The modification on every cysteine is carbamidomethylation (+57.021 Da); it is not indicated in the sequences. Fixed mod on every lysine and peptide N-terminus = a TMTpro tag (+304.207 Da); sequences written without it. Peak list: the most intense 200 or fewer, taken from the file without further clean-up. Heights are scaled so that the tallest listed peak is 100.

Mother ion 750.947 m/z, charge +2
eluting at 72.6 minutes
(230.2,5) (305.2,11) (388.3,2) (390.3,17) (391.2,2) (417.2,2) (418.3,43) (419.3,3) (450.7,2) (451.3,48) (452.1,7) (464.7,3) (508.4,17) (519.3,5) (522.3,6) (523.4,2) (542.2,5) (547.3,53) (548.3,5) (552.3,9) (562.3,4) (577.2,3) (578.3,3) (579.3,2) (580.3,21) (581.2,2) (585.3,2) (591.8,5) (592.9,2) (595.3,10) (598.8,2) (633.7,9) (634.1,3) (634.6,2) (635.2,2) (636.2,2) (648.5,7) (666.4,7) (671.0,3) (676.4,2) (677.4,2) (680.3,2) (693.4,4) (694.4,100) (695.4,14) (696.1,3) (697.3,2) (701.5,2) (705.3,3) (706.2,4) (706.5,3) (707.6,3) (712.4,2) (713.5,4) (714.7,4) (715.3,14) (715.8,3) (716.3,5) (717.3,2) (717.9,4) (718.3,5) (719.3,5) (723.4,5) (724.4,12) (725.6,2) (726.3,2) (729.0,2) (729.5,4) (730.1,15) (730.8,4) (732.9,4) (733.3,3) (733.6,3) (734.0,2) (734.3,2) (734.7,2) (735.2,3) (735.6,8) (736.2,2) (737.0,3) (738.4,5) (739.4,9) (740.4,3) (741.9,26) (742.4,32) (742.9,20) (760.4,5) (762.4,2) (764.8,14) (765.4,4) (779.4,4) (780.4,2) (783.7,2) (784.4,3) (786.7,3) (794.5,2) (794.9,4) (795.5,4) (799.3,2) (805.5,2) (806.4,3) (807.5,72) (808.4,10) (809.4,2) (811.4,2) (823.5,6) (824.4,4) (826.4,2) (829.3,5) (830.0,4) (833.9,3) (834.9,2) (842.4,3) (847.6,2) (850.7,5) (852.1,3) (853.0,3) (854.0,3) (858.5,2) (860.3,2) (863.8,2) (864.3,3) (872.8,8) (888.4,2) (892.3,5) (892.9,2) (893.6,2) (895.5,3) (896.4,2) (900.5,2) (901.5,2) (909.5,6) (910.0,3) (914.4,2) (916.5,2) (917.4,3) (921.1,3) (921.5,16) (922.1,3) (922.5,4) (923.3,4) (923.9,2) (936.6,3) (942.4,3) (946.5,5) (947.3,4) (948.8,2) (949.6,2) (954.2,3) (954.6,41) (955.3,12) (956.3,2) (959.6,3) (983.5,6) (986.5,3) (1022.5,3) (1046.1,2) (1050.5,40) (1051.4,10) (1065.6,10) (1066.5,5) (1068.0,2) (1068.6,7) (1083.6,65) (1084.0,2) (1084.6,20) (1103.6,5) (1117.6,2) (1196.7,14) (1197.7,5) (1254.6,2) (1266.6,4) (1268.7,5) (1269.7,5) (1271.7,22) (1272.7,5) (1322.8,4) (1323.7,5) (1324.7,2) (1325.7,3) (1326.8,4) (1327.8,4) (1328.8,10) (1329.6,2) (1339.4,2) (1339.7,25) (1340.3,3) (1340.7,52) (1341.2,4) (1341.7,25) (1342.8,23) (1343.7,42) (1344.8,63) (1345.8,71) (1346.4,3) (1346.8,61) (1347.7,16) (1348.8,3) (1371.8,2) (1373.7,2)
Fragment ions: 451.3 [y1+], 580.3 [y2+], 807.5 [y4+], 954.6 [y5+], 1083.6 [y6+], 418.3 [b1+], 547.3 [b2+], 921.5 [b5+], 1050.5 [b6+], 562.3 [y2-H2O+], 936.6 [y5-H2O+], 1065.6 [y6-H2O+], 390.3 [a1+], 519.3 [a2+], 666.4 [a3+], 694.4 [y3+ or b3+], 742.4 [p-H2O++], 419.3 [b1+ isotope], 452.1 [y1+ isotope], 548.3 [b2+ isotope], 581.2 [y2+ isotope], 808.4 [y4+ isotope], 1051.4 [b6+ isotope]
Likeliest peptide: IEFINEK (prob. 98%)
Theoretical neutral mass: 1499.8845 Da
Share of listed intensity explained: 35%
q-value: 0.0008
Measured neutral mass: 1499.879 Da
Residues the ladder does not order: I4-N5

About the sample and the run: The biological source of the sample is Homo sapiens. Sample details: strain: Ramos; material: cells; extract: streptavidin enrichment of probe-labelled proteins (protein-directed ABPP); method: TMT multiplex, MS3, Orbitrap; multiplexed conditions: DMSO or competitors FWG-1A, FWG-1B, FWG-2A, FWG-2B (50 µM, 3 h) followed by alkyne probes FWG-3A, FWG-3B, FWG-4A, FWG-4B (10 µM, 1 h); fraction: 07. Enzymatic digestion was performed using trypsin. Note that fragmentation was by CID. Fragment tolerance: 0.5 m/z.